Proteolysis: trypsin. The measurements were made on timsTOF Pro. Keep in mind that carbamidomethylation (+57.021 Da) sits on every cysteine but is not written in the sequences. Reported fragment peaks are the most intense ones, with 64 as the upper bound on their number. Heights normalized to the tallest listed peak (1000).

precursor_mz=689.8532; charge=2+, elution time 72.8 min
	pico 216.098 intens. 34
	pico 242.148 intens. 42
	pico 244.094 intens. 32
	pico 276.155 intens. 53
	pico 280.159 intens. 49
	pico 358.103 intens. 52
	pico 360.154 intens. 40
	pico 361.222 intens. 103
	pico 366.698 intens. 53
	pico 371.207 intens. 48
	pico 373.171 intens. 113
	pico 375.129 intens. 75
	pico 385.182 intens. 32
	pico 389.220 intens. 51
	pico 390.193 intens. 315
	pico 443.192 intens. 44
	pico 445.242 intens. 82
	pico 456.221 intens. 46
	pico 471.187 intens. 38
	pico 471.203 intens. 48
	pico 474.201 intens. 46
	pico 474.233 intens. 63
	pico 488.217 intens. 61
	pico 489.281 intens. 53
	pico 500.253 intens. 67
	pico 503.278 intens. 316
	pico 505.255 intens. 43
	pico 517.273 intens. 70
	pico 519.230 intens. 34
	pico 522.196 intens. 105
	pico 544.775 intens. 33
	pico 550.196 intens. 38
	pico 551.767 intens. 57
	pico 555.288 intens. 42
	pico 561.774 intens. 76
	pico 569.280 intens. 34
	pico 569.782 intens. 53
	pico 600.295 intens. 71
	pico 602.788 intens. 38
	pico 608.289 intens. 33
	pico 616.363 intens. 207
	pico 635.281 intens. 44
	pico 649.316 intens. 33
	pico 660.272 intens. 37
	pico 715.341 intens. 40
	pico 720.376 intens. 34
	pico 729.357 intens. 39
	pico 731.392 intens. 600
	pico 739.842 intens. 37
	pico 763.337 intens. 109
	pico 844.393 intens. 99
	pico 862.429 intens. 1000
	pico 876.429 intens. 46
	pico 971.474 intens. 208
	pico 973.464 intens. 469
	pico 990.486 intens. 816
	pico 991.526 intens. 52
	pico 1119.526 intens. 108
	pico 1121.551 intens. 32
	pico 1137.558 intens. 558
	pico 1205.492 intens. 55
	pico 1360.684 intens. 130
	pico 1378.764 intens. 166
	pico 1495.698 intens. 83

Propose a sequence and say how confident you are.
1) AGIFQMDIINEK - 99%

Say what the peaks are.
b3	242.148
y2	276.155
internal MDI	360.154
a4	361.222
b4-H2O	371.207
y3-NH3	373.171
internal QMD	375.129
b4	389.220
y3	390.193
internal QMDI	488.217
a5	489.281
b5-NH3	500.253
y4	503.278
b5	517.273
internal FQMD	522.196
y9^2	569.280
y5	616.363
y6	731.392
b7	763.337
y7	862.429
b8	876.429
y8-NH3	973.464
y8	990.486
y9-H2O	1119.526
y9	1137.558

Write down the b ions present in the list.
b3, b4, b5, b7 and b8.

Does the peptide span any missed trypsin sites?
No.

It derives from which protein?
Phospholipid transfer protein (A0A8D0DCF8, Sander lucioperca), residues 291 to 302.